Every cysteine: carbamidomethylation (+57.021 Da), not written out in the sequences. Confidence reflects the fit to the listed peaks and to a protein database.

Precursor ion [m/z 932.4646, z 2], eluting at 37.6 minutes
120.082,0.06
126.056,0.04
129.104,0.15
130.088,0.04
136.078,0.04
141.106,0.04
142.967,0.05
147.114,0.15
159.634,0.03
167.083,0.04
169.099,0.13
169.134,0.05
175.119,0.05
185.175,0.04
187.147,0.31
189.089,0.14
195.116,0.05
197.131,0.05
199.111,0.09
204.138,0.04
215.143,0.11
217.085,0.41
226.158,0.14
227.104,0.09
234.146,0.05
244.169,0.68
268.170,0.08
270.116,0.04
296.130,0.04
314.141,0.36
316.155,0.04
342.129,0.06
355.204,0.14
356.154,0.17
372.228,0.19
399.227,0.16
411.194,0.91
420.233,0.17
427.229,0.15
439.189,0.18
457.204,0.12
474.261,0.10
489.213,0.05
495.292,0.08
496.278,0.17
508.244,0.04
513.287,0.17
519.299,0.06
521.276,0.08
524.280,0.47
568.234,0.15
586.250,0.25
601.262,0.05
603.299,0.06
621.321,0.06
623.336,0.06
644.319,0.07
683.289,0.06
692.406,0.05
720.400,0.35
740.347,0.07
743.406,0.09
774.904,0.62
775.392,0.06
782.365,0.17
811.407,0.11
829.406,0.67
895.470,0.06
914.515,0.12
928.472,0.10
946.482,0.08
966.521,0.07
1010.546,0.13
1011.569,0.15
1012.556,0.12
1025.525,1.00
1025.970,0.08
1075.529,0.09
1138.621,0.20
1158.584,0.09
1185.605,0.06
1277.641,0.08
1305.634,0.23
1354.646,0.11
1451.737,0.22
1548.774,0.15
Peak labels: 1025.525 y9; 411.194 int PPTD; 244.169 y2; 829.406 y7; 774.904 y14^2; 524.280 int PPTDI; 217.085 b2; 1451.737 y13; 1138.621 y10; 1548.774 y14; 147.114 y1; 129.104 y1-18; 355.204 y3-18; 226.158 y2-18; 189.089 a2; 811.407 y7-18; 928.472 y8; 474.261 y4; 603.299 y5; 316.155 b3; 130.088 y1-17
Proposed sequence: SEVPPTDIPVPEETEPK
Match confidence: 99%
Alternative assignments: none
Modified residues: none | Molecular formula: C82H130N18O31 | Calculated monoisotopic mass: 1862.9149 Da | Mass error: -0.2 ppm | Explained intensity: 49% | Backbone bonds with an ion: 11 of 16 | Residues the ladder does not order: S1-E2, P5-D7, P11-E12, T14-E15

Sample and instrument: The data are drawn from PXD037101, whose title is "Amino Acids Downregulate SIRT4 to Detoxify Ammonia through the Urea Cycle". Source species: Mus musculus. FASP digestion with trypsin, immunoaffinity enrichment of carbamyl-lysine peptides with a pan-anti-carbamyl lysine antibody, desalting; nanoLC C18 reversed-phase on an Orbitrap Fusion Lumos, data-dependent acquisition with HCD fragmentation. Conditions of this sample: material: liver; extract: carbamyl-lysine peptide immunoenrichment. Protein digestion was performed with trypsin. MS/MS on Orbitrap Fusion Lumos, fragmentation by HCD.